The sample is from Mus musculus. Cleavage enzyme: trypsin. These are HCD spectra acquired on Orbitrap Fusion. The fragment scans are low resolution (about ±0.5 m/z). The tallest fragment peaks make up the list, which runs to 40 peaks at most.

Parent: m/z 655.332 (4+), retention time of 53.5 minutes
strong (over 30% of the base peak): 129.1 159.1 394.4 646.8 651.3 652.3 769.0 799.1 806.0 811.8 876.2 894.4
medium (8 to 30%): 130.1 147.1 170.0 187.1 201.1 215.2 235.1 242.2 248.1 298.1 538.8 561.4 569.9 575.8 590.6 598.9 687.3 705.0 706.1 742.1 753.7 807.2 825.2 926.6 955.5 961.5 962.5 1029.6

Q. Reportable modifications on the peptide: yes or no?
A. Modifications to report: none.

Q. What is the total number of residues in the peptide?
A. 21 residues.

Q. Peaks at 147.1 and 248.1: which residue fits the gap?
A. The peaks are 101.0 apart, matching threonine (T) with residue mass 101.0.

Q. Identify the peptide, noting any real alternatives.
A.
#1 WQVRFDELKEQHQSMDISLTK, almost certain

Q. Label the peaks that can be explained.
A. y1-H2O 129.1; y1 147.1; imm(W) 159.1; y2 248.1; b2-NH3 298.1; y5 561.4; b13 3+ 575.8; b18 3+ 753.7; y19 3+ 769.0; b12 2+ 799.1; y20 3+ 811.8; y8 894.4; b7 961.5; b7 iso1 962.5; b16 2+ 1029.6

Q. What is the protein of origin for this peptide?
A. Protein Daple (Ccdc88c, Q6VGS5), residues 1287 to 1307 (other genes whose proteins hold it: 1).